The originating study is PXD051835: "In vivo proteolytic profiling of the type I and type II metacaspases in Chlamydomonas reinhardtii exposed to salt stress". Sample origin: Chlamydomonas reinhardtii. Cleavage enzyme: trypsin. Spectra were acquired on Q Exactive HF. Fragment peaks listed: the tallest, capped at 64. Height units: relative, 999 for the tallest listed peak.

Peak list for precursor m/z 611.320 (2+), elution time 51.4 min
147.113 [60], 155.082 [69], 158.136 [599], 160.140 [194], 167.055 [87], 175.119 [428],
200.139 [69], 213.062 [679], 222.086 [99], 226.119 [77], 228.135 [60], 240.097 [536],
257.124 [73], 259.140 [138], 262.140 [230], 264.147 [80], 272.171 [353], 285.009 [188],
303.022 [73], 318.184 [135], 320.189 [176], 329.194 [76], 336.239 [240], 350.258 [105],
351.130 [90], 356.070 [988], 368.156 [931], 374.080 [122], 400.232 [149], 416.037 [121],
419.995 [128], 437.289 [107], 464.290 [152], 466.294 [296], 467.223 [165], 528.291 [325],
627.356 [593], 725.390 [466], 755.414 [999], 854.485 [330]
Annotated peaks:
175.119	y1
272.171	y2
400.232	y3
528.291	y4
627.356	y5
755.414	y6
854.485	y7
240.097	b2
368.156	b3
467.223	b4
222.086	b2-H2O
351.130	b3-NH3
200.139	int QV-CO
226.119	int QP
228.135	int QV
257.124	int QQ
Peptide: (-17.03)-QQQVQVQQPR (almost certain)
Calculated mass: 1220.6262 Da
Matched intensity: 49%
Precursor neutral mass: 1220.625 Da
Order not shown by the fragments: Q1-Q2